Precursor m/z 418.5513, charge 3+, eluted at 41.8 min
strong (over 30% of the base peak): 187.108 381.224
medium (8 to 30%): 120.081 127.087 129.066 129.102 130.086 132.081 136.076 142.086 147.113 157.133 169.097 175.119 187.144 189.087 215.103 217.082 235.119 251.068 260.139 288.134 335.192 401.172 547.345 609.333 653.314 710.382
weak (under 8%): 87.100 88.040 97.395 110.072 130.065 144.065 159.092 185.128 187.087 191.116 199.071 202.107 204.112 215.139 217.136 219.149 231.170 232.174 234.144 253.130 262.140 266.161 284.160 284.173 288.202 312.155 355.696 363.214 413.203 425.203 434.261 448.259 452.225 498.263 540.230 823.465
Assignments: y1 147.113, y2 284.173, y3 381.224, y3++ 191.116, y5 609.333, y6 710.382, y6++ 355.696, y7 823.465, b2 215.103, y1-H2O 129.102, y1-NH3 130.086, y2-H2O 266.161, y3-H2O 363.214, a1 88.040, a2 187.108, imm H 110.072
Candidates, best first:
1) DVDTITLDPHK (firm)
Molecular formula: C54H88N14O20
Error: +1.7 ppm
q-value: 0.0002
Protein's organism: Porites lobata
Residues the ladder does not order: D1-V2, D3-T4, L7-D8

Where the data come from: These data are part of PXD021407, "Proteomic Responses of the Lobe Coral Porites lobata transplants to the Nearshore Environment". The sample analysed here came from Porites lobata. Experimental condition: material: coral fragment; extract: host S9 post-mitochondrial protein fraction, tryptic digest. The protease used was trypsin. These are HCD spectra acquired on Q Exactive.